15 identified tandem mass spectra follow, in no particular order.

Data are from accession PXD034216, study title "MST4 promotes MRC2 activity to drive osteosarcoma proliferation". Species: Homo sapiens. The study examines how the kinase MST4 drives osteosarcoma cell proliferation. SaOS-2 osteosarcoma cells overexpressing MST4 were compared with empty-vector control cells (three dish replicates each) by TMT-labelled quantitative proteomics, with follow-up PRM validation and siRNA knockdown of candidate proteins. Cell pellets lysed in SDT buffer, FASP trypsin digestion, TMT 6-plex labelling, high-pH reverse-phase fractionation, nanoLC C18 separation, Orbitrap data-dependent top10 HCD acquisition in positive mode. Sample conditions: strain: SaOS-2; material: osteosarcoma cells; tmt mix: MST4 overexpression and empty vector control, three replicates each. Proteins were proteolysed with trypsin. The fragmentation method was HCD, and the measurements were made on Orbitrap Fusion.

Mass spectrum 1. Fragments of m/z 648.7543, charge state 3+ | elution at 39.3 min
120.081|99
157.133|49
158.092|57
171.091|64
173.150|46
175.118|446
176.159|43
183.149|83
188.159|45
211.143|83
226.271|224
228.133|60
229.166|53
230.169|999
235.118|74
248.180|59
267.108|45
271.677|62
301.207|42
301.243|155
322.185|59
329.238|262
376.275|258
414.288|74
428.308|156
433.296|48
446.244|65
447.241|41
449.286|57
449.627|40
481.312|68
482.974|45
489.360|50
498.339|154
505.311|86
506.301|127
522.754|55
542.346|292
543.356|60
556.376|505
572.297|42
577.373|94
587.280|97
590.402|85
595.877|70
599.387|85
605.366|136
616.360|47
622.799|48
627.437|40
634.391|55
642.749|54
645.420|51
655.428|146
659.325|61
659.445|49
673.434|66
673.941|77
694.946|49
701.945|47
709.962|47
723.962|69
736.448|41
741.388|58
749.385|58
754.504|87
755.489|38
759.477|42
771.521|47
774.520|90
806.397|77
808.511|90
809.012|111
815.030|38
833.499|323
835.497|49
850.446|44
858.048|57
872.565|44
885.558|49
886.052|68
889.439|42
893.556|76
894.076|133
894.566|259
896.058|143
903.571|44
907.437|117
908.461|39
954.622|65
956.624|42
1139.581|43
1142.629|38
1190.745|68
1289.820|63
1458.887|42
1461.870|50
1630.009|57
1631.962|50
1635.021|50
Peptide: [+229.1629]-VVQVVK[+229.1629]PHTPLIR
Confidence: 99%
Mass error: -2.0 ppm
Fragment ions: y1+ = 175.118, y4+ = 498.339, y5+ = 599.387, y6+ = 736.448, y7+ = 833.499, y8+ = 1190.745, y8++ = 595.877, y9+ = 1289.820, y9++ = 645.420, y10++ = 694.946, y12++ = 808.511, b1+ = 329.238, b2+ = 428.308, b3+ = 556.376, b4+ = 655.428, b5+ = 754.504, b8++ = 673.434, b9++ = 723.962, b12++ = 885.558, y1-NH3+ = 158.092, y4-NH3+ = 481.312, a1+ = 301.243, a4+ = 627.437, precursor-H2O+++ = 642.749, intact tag = 230.169, b8++ iso1 = 673.941, y12++ iso1 = 809.012, b12++ iso1 = 886.052

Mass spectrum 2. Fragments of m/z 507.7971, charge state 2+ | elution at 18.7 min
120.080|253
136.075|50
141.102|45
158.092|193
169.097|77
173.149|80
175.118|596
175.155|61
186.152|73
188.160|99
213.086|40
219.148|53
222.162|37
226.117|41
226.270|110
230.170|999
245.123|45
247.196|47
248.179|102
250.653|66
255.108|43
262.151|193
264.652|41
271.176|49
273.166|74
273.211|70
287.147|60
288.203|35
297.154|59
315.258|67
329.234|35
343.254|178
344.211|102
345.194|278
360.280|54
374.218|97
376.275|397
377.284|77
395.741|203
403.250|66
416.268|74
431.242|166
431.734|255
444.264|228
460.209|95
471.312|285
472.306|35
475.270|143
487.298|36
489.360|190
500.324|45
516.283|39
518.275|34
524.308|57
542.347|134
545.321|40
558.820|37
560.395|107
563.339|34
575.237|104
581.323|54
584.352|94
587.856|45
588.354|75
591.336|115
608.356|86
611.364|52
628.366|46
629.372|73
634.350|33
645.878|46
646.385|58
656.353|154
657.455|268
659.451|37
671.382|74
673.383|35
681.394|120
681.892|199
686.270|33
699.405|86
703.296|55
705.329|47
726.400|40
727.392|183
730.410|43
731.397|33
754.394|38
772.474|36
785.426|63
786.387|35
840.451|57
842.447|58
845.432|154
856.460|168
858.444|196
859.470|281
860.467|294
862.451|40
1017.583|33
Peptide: [+229.1629]-NSPQALR
Confidence: 99%
Mass error: -2.4 ppm
Fragment ions: y1+ = 175.118, y2+ = 288.203, y4+ = 487.298, y5+ = 584.352, y6+ = 671.382, b1+ = 344.211, b2+ = 431.242, b4+ = 656.353, b5+ = 727.392, y1-NH3+ = 158.092, y2-NH3+ = 271.176, a2+ = 403.250, intact tag = 230.170

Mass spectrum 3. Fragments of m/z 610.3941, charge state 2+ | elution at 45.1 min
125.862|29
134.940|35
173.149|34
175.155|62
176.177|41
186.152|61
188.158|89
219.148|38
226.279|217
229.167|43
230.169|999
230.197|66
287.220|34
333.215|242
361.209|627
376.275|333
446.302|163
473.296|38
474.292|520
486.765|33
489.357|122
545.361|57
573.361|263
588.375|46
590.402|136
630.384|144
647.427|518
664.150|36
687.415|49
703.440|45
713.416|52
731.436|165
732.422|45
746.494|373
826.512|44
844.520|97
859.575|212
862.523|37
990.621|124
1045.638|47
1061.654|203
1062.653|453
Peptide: [+229.1629]-MIVGTLK[+229.1629]
Confidence: 99%
Mass error: -3.2 ppm
Fragment ions: y1+ = 376.275, y2+ = 489.357, y3+ = 590.402, y4+ = 647.427, y5+ = 746.494, y6+ = 859.575, b1+ = 361.209, b2+ = 474.292, b3+ = 573.361, b4+ = 630.384, b5+ = 731.436, b6+ = 844.520, b5-H2O+ = 713.416, b6-H2O+ = 826.512, a1+ = 333.215, a2+ = 446.302, a3+ = 545.361, intact tag = 230.169

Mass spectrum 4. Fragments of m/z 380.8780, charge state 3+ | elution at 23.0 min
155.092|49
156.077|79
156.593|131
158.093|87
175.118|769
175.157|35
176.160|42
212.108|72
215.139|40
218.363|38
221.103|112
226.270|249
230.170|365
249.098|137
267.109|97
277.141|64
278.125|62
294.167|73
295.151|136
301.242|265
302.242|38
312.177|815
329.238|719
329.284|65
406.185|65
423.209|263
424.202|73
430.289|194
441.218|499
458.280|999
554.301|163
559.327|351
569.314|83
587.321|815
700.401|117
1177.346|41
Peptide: [+229.1629]-VEELEHR
Confidence: 99%
Mass error: -1.4 ppm
Fragment ions: y1+ = 175.118, y2+ = 312.177, y2++ = 156.593, y3+ = 441.218, y4+ = 554.301, b1+ = 329.238, b2+ = 458.280, b3+ = 587.321, b4+ = 700.401, y1-NH3+ = 158.093, y2-H2O+ = 294.167, y2-NH3+ = 295.151, y3-H2O+ = 423.209, y3-H2O++ = 212.108, b3-H2O+ = 569.314, a1+ = 301.242, a2+ = 430.289, a3+ = 559.327, internal EH-H2O = 249.098, internal EH = 267.109, intact tag = 230.170

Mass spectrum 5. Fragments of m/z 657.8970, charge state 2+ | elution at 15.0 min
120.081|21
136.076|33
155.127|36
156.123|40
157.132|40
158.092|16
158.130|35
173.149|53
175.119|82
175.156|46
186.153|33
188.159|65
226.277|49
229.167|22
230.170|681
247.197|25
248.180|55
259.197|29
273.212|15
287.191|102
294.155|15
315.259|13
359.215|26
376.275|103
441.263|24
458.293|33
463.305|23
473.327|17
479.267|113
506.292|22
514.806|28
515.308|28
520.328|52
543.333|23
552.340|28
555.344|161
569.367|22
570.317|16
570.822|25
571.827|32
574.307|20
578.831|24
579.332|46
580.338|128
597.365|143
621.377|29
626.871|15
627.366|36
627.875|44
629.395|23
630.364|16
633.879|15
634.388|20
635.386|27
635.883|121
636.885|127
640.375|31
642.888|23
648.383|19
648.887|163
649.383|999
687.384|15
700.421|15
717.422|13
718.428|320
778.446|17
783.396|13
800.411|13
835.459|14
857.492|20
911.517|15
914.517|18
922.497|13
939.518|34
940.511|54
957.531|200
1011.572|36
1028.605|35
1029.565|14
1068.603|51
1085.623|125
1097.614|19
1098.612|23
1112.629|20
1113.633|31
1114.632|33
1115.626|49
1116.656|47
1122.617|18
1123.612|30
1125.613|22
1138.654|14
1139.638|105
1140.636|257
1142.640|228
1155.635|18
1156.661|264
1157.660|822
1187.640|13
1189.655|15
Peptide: [+229.1629]-GPGRPTGSK[+229.1629]
Confidence: 99%
Mass error: -2.0 ppm
Fragment ions: y1+ = 376.275, y2+ = 463.305, y3+ = 520.328, y4+ = 621.377, y5+ = 718.428, y8+ = 1028.605, y8++ = 514.806, b1+ = 287.191, b3+ = 441.263, b4+ = 597.365, b8+ = 939.518, y5-H2O+ = 700.421, y7-NH3+ = 914.517, y8-NH3+ = 1011.572, y8-NH3++ = 506.292, b4-NH3+ = 580.338, b6-NH3+ = 778.446, b7-NH3+ = 835.459, b8-NH3+ = 922.497, a1+ = 259.197, a4+ = 569.367, precursor-H2O++ = 648.887, precursor-NH3++ = 649.383, intact tag = 230.170, y8++ iso1 = 515.308

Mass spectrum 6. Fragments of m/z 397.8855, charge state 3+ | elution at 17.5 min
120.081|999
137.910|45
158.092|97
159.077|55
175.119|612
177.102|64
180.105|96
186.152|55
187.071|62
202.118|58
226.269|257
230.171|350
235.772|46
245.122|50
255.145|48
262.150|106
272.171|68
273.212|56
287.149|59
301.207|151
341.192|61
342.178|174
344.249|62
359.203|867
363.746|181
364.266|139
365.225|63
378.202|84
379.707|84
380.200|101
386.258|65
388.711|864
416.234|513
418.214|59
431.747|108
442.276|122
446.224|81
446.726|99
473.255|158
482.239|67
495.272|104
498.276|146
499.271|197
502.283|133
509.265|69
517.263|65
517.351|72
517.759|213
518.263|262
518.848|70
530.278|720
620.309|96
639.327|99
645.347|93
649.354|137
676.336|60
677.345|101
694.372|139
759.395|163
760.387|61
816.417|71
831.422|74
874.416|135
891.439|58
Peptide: [+229.1629]-ADGGFRPSR
Confidence: 99%
Mass error: -1.0 ppm
Fragment ions: y1+ = 175.119, y2+ = 262.150, y3+ = 359.203, y3++ = 180.105, y7++ = 388.711, y8+ = 891.439, y8++ = 446.224, b1+ = 301.207, b2+ = 416.234, b3+ = 473.255, b4+ = 530.278, b5+ = 677.345, b8++ = 509.265, y1-NH3+ = 158.092, y2-NH3+ = 245.122, y3-H2O+ = 341.192, y3-NH3+ = 342.178, y4-NH3+ = 498.276, y5-NH3+ = 645.347, y7-NH3+ = 759.395, y7-H2O++ = 379.707, y7-NH3++ = 380.200, y8-NH3+ = 874.416, b6-NH3+ = 816.417, a1+ = 273.212, a4+ = 502.283, a5+ = 649.354, F immonium = 120.081, intact tag = 230.171

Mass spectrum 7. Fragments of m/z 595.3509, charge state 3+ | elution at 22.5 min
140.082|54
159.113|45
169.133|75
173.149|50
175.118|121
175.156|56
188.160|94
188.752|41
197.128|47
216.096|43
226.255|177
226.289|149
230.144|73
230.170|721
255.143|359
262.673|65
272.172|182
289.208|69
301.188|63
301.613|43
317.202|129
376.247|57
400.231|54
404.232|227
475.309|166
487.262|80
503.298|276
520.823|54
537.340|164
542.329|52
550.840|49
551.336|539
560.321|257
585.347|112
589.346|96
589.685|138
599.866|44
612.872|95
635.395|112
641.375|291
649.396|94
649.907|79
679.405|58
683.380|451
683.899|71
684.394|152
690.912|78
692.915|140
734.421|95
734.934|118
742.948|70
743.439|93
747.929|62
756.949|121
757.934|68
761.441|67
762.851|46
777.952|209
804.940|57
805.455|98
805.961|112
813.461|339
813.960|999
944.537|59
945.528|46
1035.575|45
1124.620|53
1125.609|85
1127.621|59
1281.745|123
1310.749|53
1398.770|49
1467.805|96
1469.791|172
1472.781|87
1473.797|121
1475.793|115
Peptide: [+229.1629]-SSVGPSK[+229.1629]PVSQPR
Confidence: 99%
Mass error: -2.7 ppm
Fragment ions: y1+ = 175.118, y2+ = 272.172, y3+ = 400.231, y4+ = 487.262, y6+ = 683.380, y7++ = 520.823, y9++ = 612.872, y10+ = 1281.745, y10++ = 641.375, y11++ = 690.912, y12++ = 734.421, b1+ = 317.202, b2+ = 404.232, b3+ = 503.298, b4+ = 560.321, b7++ = 551.336, b8++ = 599.866, b9++ = 649.396, b10++ = 692.915, b11++ = 756.949, b12++ = 805.455, y2-NH3+ = 255.143, b7-H2O++ = 542.329, b10-H2O++ = 683.899, b10-NH3++ = 684.394, b11-H2O++ = 747.929, a1+ = 289.208, a3+ = 475.309, precursor-H2O+++ = 589.346, precursor-NH3+++ = 589.685, internal PV-CO = 169.133, internal PV = 197.128, internal SQ = 216.096, intact tag = 230.170, b12++ iso1 = 805.961

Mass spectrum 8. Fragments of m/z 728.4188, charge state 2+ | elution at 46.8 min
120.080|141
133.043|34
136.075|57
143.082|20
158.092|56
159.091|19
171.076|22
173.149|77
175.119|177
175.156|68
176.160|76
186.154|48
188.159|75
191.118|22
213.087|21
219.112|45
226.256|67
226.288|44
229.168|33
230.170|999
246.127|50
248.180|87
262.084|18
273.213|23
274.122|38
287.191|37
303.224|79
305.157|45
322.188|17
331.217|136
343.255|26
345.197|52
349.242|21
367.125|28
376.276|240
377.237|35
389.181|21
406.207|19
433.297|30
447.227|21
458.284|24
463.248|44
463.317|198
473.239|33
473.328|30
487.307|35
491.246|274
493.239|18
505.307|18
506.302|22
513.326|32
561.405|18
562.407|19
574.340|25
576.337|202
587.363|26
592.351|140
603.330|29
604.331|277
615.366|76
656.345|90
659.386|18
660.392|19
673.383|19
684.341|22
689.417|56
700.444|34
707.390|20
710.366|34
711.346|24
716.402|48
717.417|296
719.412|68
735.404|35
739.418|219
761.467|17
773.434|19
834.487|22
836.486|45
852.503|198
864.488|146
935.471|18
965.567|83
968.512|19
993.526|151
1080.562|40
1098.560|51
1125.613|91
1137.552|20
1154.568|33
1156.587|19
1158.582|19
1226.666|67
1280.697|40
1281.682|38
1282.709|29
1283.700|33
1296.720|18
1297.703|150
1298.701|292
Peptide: [+229.1629]-TC[+57.0215]ILFESK[+229.1629]
Confidence: 99%
Mass error: +1.5 ppm
Fragment ions: y1+ = 376.276, y3+ = 592.351, y4+ = 739.418, y5+ = 852.503, y7+ = 1125.613, b1+ = 331.217, b2+ = 491.246, b3+ = 604.331, b4+ = 717.417, b5+ = 864.488, b6+ = 993.526, b7+ = 1080.562, y3-H2O+ = 574.340, y5-H2O+ = 834.487, b2-H2O+ = 473.239, a1+ = 303.224, a2+ = 463.248, a3+ = 576.337, a4+ = 689.417, a5+ = 836.486, precursor-H2O++ = 719.412, internal C[+57.0215]I-CO = 246.127, internal C[+57.0215]I = 274.122, F immonium = 120.080, C(cam) immonium = 133.043, intact tag = 230.170

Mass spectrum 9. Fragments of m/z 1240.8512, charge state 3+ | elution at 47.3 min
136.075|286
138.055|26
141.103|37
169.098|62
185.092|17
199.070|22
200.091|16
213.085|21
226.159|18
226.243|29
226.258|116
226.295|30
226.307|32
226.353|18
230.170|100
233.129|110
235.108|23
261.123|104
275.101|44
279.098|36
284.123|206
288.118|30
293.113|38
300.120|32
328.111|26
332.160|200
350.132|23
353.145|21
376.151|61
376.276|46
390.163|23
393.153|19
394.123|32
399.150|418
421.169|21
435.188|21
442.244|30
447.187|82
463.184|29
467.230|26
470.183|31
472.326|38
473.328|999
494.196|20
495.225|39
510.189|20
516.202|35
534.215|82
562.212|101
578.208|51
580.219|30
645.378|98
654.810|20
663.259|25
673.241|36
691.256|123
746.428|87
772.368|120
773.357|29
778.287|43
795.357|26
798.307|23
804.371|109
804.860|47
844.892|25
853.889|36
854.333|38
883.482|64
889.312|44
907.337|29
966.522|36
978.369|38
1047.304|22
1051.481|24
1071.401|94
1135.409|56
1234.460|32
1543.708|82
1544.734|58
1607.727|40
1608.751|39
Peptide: [+42.0106]-SYPADDYESEAAYDPYAYPSDYDM[+15.9949]HTGDPK[+229.1629]
Confidence: 90%
Mass error: +1.8 ppm
Fragment ions: y1+ = 376.276, y2+ = 473.328, y4+ = 645.378, y5+ = 746.428, y6+ = 883.482, y6++ = 442.244, y9++ = 654.810, y12+ = 1607.727, y12++ = 804.371, y16++ = 1051.481, b2+ = 293.113, b3+ = 390.163, b6+ = 691.256, b7+ = 854.333, y7-CH4SO+ = 966.522, y12-CH4SO++ = 772.368, y12-H2O++ = 795.357, b2-H2O+ = 275.101, b6-H2O+ = 673.241, a6+ = 663.259, internal PAD = 284.123, internal SEA = 288.118, internal PSD = 300.120, internal YPA = 332.160, internal AYD = 350.132, internal YDP = 376.151, internal DDY = 394.123, internal PADD = 399.150, internal AAYD = 421.169, internal EAAY = 435.188, internal YPAD = 447.187, internal YPSD = 463.184, internal PYAY = 495.225, internal PADDY = 562.212, internal PSDYD = 578.208, Y immonium = 136.075, intact tag = 230.170

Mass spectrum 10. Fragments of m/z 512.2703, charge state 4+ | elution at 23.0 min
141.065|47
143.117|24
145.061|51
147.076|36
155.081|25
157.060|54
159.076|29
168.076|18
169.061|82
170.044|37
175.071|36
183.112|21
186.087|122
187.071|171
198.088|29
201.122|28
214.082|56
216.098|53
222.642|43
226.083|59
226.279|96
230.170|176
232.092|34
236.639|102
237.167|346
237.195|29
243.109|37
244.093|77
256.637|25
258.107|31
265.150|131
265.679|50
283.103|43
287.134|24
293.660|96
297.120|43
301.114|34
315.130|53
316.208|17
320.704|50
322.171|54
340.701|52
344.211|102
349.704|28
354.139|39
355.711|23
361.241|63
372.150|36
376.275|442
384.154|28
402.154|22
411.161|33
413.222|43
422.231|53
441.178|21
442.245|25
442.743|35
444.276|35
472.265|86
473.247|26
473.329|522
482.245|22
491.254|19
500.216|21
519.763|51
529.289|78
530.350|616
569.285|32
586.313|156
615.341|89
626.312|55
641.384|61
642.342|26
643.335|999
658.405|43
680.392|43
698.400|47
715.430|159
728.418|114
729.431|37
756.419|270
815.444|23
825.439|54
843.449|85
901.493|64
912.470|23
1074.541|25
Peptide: [+229.1629]-NQGGGLSSSGAGEGQGPK[+229.1629]
Confidence: 99%
Mass error: -1.1 ppm
Fragment ions: y1+ = 376.275, y2+ = 473.329, y2++ = 237.167, y3+ = 530.350, y3++ = 265.679, y4+ = 658.405, y5+ = 715.430, y7+ = 901.493, b1+ = 344.211, b2+ = 472.265, b3+ = 529.289, b4+ = 586.313, b5+ = 643.335, b6+ = 756.419, b7+ = 843.449, b10+ = 1074.541, y4-NH3+ = 641.384, y5-NH3+ = 698.400, y5-NH3++ = 349.704, y7-H2O++ = 442.245, y7-NH3++ = 442.743, b4-NH3+ = 569.285, b5-NH3+ = 626.312, b7-H2O+ = 825.439, b8-H2O+ = 912.470, a2+ = 444.276, a5+ = 615.341, internal SG = 145.061, internal SS-CO = 147.076, internal GP = 155.081, internal SS-H2O = 157.060, internal GE-CO = 159.076, internal GE-H2O = 169.061, internal SS = 175.071, internal LS-H2O = 183.112, internal QG = 186.087, internal GE = 187.071, internal SGA-H2O = 198.088, internal LS = 201.122, internal SSG-H2O = 214.082, internal SGA = 216.098, internal GEG-H2O = 226.083, internal SSG = 232.092, internal QGG = 243.109, internal GEG = 244.093, internal AGE = 258.107, internal EGQ-H2O = 297.120, internal EGQ = 315.130, internal GEGQ = 372.150, intact tag = 230.170

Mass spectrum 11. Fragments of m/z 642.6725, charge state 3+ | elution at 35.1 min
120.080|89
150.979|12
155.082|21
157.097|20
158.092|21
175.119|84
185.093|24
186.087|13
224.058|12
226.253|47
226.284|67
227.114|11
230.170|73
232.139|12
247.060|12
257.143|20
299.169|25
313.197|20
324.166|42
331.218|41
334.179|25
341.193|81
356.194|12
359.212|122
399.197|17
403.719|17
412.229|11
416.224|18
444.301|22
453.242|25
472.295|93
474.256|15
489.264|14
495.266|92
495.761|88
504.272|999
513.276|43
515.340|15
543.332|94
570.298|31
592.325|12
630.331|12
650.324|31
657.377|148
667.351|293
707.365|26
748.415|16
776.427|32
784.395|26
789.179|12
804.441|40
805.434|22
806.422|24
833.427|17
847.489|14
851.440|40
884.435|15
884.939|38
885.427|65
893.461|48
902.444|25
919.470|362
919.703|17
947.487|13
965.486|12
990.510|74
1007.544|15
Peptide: [+229.1629]-ELANFDPSRPGPPSGR
Confidence: 99%
Mass error: -0.1 ppm
Fragment ions: y1+ = 175.119, y2+ = 232.139, y4+ = 416.224, y5+ = 513.276, y5++ = 257.143, y6+ = 570.298, y7+ = 667.351, y7++ = 334.179, y8++ = 412.229, y10+ = 1007.544, y10++ = 504.272, y15++ = 784.395, b1+ = 359.212, b2+ = 472.295, b3+ = 543.332, b4+ = 657.377, b5+ = 804.441, b6+ = 919.470, b9++ = 630.331, b11++ = 707.365, y1-NH3+ = 158.092, y4-NH3+ = 399.197, y5-H2O+ = 495.266, y7-NH3+ = 650.324, y8-H2O+ = 805.434, y8-NH3+ = 806.422, y8-NH3++ = 403.719, y9-NH3+ = 893.461, y10-NH3+ = 990.510, y10-NH3++ = 495.761, b6-NH3+ = 902.444, a1+ = 331.218, a2+ = 444.301, a3+ = 515.340, internal PG = 155.082, internal PS-CO = 157.097, internal PS = 185.093, internal AN = 186.087, internal LAN = 299.169, internal PSR = 341.193, F immonium = 120.080, intact tag = 230.170

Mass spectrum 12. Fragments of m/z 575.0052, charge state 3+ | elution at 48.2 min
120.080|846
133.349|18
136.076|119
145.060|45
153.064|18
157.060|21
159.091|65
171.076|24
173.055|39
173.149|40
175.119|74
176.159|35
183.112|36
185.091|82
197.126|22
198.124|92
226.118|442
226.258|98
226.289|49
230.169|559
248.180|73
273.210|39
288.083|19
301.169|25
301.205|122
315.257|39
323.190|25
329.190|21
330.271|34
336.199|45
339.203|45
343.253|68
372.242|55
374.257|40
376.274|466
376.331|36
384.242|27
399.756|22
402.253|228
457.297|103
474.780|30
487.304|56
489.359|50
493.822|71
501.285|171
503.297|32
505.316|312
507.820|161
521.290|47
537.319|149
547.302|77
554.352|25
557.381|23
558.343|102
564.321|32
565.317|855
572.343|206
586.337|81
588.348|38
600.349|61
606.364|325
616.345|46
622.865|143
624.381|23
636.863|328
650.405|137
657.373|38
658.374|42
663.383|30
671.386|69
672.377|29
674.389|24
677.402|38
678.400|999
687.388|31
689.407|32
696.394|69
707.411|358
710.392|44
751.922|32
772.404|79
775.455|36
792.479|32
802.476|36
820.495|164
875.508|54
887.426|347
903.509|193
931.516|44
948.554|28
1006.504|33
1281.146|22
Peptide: [+229.1629]-ATYLPQLTTEK[+229.1629]
Confidence: 99%
Mass error: -1.8 ppm
Fragment ions: y1+ = 376.274, y2+ = 505.316, y3+ = 606.364, y4+ = 707.411, y5+ = 820.495, y6+ = 948.554, y6++ = 474.780, b1+ = 301.205, b2+ = 402.253, b3+ = 565.317, b4+ = 678.400, b5+ = 775.455, b6+ = 903.509, y2-H2O+ = 487.304, y3-H2O+ = 588.348, y4-H2O+ = 689.407, b2-H2O+ = 384.242, b3-H2O+ = 547.302, a1+ = 273.210, a2+ = 374.257, a3+ = 537.319, a4+ = 650.405, internal PQ-CO = 198.124, internal PQ = 226.118, internal LPQ = 339.203, Y immonium = 136.076, intact tag = 230.169

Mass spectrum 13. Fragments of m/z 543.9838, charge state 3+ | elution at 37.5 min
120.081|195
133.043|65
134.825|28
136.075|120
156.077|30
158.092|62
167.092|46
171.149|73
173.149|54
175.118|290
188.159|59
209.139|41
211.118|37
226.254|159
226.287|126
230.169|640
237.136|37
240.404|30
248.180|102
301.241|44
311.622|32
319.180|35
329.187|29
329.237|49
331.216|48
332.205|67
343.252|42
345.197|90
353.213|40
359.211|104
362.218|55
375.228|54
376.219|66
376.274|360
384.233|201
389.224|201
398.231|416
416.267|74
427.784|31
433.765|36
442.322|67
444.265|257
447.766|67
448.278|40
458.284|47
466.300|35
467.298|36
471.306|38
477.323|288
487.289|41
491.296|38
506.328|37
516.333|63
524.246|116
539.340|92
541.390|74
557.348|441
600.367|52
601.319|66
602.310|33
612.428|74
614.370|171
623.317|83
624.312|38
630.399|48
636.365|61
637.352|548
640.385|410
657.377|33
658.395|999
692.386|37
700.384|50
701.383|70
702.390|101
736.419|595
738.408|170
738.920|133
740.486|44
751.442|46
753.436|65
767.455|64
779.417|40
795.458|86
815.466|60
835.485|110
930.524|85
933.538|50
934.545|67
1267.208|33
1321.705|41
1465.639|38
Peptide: [+229.1629]-DVITHVVC[+57.0215]TK[+229.1629]
Confidence: 99%
Mass error: -1.8 ppm
Fragment ions: y1+ = 376.274, y2+ = 477.323, y3+ = 637.352, y3++ = 319.180, y4+ = 736.419, y5+ = 835.485, b1+ = 345.197, b2+ = 444.265, b3+ = 557.348, b4+ = 658.395, b5+ = 795.458, b5++ = 398.231, b6++ = 447.766, b3-H2O+ = 539.340, b4-H2O+ = 640.385, b5-H2O++ = 389.224, a2+ = 416.267, a4+ = 630.399, a5+ = 767.455, precursor++ = 815.466, internal HV-CO = 209.139, internal HV = 237.136, C(cam) immonium = 133.043, intact tag = 230.169

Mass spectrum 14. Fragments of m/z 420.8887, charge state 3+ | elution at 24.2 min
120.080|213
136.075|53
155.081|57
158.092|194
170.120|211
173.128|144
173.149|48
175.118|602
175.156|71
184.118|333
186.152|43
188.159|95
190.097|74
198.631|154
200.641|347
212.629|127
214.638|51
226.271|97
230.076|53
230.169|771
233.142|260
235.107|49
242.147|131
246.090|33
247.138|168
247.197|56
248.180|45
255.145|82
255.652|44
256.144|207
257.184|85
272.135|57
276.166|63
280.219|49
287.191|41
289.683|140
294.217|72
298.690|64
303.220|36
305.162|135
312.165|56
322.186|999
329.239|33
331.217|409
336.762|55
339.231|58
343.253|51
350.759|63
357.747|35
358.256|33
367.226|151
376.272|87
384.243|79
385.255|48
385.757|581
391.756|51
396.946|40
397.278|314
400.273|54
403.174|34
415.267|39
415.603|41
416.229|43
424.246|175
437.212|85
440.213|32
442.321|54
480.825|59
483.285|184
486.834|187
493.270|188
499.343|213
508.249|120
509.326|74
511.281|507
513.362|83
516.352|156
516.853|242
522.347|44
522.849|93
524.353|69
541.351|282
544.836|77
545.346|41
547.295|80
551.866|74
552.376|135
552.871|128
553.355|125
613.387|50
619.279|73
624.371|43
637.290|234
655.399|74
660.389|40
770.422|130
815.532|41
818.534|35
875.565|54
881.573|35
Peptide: [+229.1629]-HGSIEADFR
Confidence: 99%
Mass error: -1.5 ppm
Fragment ions: y1+ = 175.118, y2+ = 322.186, y3+ = 437.212, y4+ = 508.249, y5+ = 637.290, b1+ = 367.226, b1++ = 184.118, b2+ = 424.246, b2++ = 212.629, b3+ = 511.281, b3++ = 256.144, y1-NH3+ = 158.092, y2-NH3+ = 305.162, y5-H2O+ = 619.279, b3-H2O+ = 493.270, b3-H2O++ = 247.138, a1+ = 339.231, a3+ = 483.285, F immonium = 120.080, intact tag = 230.169

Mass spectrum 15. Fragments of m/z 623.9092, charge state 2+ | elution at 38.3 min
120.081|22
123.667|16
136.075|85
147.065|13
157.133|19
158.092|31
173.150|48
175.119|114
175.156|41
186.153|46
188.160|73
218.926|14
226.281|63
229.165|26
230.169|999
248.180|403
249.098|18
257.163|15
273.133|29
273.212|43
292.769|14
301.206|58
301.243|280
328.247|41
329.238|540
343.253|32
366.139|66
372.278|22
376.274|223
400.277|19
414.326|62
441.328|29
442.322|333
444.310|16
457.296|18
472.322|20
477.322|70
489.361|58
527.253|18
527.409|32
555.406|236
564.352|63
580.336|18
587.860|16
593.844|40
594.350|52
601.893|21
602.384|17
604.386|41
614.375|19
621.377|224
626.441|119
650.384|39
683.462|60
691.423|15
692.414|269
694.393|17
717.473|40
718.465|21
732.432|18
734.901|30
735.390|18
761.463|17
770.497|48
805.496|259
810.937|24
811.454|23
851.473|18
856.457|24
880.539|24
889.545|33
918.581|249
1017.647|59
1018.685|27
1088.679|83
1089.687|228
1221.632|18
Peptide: [+229.1629]-VILAGSTK[+229.1629]
Confidence: 99%
Mass error: -1.9 ppm
Fragment ions: y1+ = 376.274, y2+ = 477.322, y3+ = 564.352, y4+ = 621.377, y5+ = 692.414, y6+ = 805.496, y7+ = 918.581, b1+ = 329.238, b2+ = 442.322, b3+ = 555.406, b4+ = 626.441, b5+ = 683.462, b6+ = 770.497, a1+ = 301.243, a2+ = 414.326, a3+ = 527.409, intact tag = 230.169